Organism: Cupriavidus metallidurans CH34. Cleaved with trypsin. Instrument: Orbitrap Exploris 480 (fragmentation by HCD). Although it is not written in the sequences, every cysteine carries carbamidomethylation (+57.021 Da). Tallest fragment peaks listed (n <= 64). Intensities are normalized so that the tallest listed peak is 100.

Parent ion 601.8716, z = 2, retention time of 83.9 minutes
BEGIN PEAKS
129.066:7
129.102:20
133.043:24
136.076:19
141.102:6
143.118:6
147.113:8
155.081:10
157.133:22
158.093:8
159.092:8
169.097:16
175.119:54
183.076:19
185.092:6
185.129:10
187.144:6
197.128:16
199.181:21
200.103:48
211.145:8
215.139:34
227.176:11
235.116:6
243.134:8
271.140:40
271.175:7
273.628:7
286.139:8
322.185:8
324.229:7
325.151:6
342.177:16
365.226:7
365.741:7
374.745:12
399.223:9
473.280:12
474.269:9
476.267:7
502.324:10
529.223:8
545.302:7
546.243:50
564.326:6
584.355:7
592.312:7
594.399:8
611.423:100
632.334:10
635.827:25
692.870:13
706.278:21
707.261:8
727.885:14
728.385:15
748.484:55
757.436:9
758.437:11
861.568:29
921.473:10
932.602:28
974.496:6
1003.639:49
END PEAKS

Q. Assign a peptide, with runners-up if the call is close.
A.
1. AQAALHPLLLR 0.99

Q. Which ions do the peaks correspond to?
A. {"int. AL-CO": 157.13, "y1-NH3": 158.09, "y1": 175.12, "b2-NH3": 183.08, "int. AL": 185.13, "int. LL-CO": 199.18, "b2": 200.10, "int. PL": 211.15, "int. LL": 227.18, "b3": 271.14, "y2-NH3": 271.18, "int. ALH": 322.19, "int. PLL": 324.23, "b4-NH3": 325.15, "b4": 342.18, "y6++": 374.75, "y9++": 502.32, "y5-NH3": 594.40, "y5": 611.42, "y6": 748.48, "y7": 861.57, "y8": 932.60, "y9": 1003.64}

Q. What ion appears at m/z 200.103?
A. Peak at m/z 200.103, assigned b2: the first 2 residues (AQ), charge 1+.

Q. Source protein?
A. Enzyme required for production of the extracellular factor (EF) 3-hydroxypalmitic acid methyl ester (3-OH PAME) (phcB, Q1LJ51), residues 225 to 235.